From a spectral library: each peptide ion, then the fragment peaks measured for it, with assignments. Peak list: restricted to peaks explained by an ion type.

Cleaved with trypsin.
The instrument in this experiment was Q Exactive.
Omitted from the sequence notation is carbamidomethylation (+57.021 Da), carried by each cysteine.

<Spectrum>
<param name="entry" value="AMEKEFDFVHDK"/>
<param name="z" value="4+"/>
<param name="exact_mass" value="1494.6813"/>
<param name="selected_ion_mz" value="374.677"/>
<mz_values>102.055 110.071 120.081 129.102 130.086 147.113 175.089 262.139 381.187 399.198 498.267 645.331 760.360</mz_values>
<intensity_values>5 50 100 82 18 35 20 19 6 38 11 9 5</intensity_values>
<label>"imm(E)" "imm(H)" "imm(F)" "y1-H2O+" "y1-NH3+" "y1+" "a2+" "y2+" "y3-H2O+" "y3+" "y4+" "y5+" "y6+"</label>
</Spectrum>
Chance of being right: 99%